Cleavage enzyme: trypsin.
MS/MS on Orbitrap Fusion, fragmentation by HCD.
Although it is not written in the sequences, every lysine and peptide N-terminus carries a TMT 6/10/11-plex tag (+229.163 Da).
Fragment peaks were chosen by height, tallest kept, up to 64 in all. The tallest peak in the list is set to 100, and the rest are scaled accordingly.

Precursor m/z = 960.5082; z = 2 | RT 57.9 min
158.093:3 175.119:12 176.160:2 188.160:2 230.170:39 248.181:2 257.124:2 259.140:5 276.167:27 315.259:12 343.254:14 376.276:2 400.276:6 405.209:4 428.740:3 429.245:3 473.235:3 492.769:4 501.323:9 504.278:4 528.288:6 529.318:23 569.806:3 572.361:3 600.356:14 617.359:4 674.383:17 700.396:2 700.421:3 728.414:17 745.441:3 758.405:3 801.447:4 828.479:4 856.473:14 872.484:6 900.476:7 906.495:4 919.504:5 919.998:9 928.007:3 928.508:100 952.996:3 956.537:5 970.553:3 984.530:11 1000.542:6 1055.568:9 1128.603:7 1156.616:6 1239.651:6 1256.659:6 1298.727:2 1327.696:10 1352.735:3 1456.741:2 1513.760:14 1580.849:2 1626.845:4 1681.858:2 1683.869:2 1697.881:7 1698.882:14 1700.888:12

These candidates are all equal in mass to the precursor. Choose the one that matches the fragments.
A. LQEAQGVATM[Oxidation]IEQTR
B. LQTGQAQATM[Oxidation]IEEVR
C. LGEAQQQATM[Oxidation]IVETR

C, namely LGEAQQQATM[Oxidation]IVETR.

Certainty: 99%
Matched peaks:
158.093 → y_1-NH3
175.119 → y_1
230.170 → tag ion
259.140 → y_2-NH3
276.167 → y_2
315.259 → a_1
343.254 → b_1
400.276 → b_2
405.209 → y_3
501.323 → a_3
504.278 → y_4
529.318 → b_3
572.361 → a_4
600.356 → b_4
617.359 → y_5
700.396 → y_6-CH4SO
700.421 → a_5
728.414 → b_5
801.447 → y_7-CH4SO
828.479 → a_6
856.473 → b_6
872.484 → y_8-CH4SO
928.508 → precursor-CH4SO(2+)
956.537 → a_7
984.530 → b_7
1000.542 → y_9-CH4SO
1055.568 → b_8
1128.603 → y_10-CH4SO
1156.616 → b_9
1239.651 → b_10-CH4SO
1256.659 → y_11-CH4SO
1327.696 → y_12-CH4SO
1352.735 → b_11-CH4SO
1456.741 → y_13-CH4SO
1513.760 → y_14-CH4SO
1580.849 → b_13-CH4SO
1626.845 → b_13-H2O